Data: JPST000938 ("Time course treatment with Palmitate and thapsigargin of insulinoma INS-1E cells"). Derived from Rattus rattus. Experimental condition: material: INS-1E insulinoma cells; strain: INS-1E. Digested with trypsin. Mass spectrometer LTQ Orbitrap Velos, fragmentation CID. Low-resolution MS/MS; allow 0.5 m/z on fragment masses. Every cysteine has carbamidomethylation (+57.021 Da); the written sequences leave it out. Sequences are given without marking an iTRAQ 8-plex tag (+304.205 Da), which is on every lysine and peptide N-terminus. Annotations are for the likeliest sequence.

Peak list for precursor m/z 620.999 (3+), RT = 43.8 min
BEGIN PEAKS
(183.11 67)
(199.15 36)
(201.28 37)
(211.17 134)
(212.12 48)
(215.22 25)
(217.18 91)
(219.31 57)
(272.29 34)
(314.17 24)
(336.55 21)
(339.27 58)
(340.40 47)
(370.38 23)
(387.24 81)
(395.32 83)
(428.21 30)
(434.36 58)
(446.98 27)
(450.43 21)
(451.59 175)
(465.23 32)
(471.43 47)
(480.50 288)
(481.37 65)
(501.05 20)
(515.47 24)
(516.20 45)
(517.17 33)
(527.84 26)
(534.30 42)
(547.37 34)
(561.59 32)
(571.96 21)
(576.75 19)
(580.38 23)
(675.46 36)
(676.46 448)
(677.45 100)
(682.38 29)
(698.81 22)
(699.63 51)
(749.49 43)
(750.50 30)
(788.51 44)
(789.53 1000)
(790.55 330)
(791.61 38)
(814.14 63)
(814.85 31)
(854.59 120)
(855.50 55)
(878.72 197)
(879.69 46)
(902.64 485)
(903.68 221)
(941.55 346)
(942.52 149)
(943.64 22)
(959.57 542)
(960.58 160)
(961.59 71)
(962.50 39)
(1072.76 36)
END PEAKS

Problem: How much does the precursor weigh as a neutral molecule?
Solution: That works out to 1859.975 Da: (m/z − 1.00728) × 3.

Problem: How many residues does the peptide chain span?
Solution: The peptide has 13 residues.

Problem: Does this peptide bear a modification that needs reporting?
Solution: Negative.

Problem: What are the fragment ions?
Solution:
m/z 789.53: b4+
m/z 959.57: y8+
m/z 902.64: b5+
m/z 676.46: b3+
m/z 790.55: b4+ iso1
m/z 480.50: y8++
m/z 903.68: b5+ iso1
m/z 878.72: b12++
m/z 960.58: y8+ iso1
m/z 677.45: b3+ iso1
m/z 217.18: y2-H2O+
m/z 395.32: b4++
m/z 814.14: b11++
m/z 434.36: b1+
m/z 749.49: y6+
m/z 547.37: b2+
m/z 465.23: y4+

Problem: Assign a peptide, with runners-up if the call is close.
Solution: ELEIIPLQRDDES
Confidence: 99%

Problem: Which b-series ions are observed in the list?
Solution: b1, b2, b3, b4, b5, b11 and b12.

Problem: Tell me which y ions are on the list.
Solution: y4, y6 and y8.

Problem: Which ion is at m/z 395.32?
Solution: The ion b4++ gives the peak at m/z 395.32; it corresponds to the first 4 residues (ELEI), charge 2+.

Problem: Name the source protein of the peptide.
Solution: Inositol monophosphatase 1 (Impa1, P97697, Rattus norvegicus), residues 265 to 277.